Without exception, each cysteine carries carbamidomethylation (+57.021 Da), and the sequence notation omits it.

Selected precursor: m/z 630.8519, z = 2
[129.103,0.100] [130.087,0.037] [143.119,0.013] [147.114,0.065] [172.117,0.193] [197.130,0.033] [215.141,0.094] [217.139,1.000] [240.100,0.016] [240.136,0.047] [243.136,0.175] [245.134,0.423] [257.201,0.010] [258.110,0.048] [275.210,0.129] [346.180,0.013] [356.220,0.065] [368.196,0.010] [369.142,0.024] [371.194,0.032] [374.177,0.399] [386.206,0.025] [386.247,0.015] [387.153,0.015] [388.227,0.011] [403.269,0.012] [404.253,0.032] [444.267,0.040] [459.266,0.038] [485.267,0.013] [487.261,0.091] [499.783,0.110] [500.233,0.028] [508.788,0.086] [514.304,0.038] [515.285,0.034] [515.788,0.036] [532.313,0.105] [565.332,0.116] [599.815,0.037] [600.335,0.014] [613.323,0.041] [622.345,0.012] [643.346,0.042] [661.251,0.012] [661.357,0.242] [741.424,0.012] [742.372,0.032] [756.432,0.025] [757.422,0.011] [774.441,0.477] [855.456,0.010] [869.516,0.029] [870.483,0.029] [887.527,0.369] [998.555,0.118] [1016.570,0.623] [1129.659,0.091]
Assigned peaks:
147.114  y1 +K
275.210  y2 +K
404.253  y3 +Q(deam)
532.313  y4 +Q
661.357  y5 +E
774.441  y6 +L
887.527  y7 +I
444.267  y7^2
1016.570  y8 +E
508.788  y8^2
1129.659  y9 +L
565.332  y9^2
245.134  b2 +ML
374.177  b3 +E
487.261  b4 +I
129.103  y1-18
130.087  y1-17
257.201  y2-18
514.304  y4-18
515.285  y4-17
643.346  y5-18
756.432  y6-18
869.516  y7-18
998.555  y8-18
499.783  y8-18^2
217.139  a2
346.180  a3
459.266  a4
215.141  int LE-28
240.100  int EQ-18
243.136  int LE
258.110  int EQ
356.220  int LEI
369.142  int EQQ(deam)-18
371.194  int LEQ
386.206  int QQ(deam)K
387.153  int EQQ(deam)
485.267  int EILE
Potential peptides:
1. MLEILEQQ(deam)KK (confidence 0.65)
2. MLEILEQ(deam)QKK (confidence 0.30)
The fragments leave the site open.
Neutral mass: 1259.689 Da

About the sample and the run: The sample was prepared from Homo sapiens. The sample was digested using trypsin. MS2 fragmentation method: HCD.